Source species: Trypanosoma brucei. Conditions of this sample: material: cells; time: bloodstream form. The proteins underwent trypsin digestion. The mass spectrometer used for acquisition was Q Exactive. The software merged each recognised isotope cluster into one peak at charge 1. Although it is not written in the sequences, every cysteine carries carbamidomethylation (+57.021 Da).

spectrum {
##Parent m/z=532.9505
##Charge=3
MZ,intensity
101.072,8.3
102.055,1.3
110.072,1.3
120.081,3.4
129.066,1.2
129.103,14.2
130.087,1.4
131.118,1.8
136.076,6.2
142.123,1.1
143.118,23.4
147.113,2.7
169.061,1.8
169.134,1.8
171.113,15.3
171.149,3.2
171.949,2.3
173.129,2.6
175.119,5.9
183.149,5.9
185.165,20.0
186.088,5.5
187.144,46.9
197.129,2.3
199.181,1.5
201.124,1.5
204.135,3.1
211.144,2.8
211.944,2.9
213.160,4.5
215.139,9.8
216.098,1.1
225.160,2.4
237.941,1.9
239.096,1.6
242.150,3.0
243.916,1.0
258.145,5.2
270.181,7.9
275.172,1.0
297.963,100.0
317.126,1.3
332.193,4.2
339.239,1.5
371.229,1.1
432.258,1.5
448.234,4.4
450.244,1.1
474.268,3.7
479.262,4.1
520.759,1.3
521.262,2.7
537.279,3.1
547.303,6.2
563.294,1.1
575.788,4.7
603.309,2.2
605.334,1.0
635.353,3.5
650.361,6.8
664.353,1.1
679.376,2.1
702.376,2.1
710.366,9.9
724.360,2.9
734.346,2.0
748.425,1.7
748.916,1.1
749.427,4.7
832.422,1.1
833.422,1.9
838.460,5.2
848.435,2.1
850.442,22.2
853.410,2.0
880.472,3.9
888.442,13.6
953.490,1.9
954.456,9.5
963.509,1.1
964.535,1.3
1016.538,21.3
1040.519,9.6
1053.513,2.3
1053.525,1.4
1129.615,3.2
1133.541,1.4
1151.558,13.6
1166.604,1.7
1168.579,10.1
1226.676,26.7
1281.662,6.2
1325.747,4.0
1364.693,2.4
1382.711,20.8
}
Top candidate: TLTLQSDKYVCIR (near certain)
Modifications: only the fixed ones | Chemical formula: C69H117N19O22S | Explained intensity: 29% | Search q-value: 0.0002 | From protein: Clathrin heavy chain (Tb10.70.0830, Q38B01) | Observed mass: 1595.830 Da | Order taken from the database: T1-L2, C11-I12
Fragment ions:
187.144 a2+
1382.711 y11+
1151.558 y9-NH3+
1168.579 y9+
710.366 y5+
215.139 b2+
1040.519 y8+
101.072 Imm-Q
136.076 Imm-Y
547.303 y4+
1281.662 y10+
175.119 y1+
838.460 y6+
575.788 y9-H2O++
448.234 y3+
1364.693 y11-H2O+
197.129 b2-H2O+
953.490 y7+
520.759 y8++